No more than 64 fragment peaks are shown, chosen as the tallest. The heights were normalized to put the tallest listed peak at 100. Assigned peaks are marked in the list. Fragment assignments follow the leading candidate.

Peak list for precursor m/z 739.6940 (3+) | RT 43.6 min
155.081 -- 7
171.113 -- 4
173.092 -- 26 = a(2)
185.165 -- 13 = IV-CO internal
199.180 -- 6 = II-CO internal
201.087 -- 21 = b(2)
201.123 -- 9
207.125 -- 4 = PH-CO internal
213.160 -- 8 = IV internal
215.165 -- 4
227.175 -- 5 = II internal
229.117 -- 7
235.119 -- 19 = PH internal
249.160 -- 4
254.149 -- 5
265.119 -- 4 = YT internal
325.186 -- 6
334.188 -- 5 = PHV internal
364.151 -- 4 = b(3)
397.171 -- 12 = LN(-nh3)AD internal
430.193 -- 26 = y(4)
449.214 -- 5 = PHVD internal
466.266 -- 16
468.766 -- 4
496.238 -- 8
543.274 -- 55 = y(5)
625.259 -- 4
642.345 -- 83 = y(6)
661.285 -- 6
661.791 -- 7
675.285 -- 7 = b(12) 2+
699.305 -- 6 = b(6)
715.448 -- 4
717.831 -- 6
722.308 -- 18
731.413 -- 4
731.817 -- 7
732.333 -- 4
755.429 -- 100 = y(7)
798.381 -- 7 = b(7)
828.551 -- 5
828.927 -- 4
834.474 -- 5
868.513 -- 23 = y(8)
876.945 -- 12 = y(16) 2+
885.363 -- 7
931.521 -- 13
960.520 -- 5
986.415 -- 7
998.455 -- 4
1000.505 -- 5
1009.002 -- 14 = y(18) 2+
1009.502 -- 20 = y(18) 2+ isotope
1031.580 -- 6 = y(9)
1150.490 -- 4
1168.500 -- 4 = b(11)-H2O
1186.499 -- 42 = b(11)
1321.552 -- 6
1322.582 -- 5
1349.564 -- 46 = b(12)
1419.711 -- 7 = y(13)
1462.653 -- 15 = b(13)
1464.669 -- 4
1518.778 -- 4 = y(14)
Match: AEYTPHVDTGDYIIVLN(-nh3)ADK (prob. 70%)

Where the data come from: Recorded for this sample: method: data-dependent acquisition. Digestion: trypsin. How were the ions fragmented? By HCD.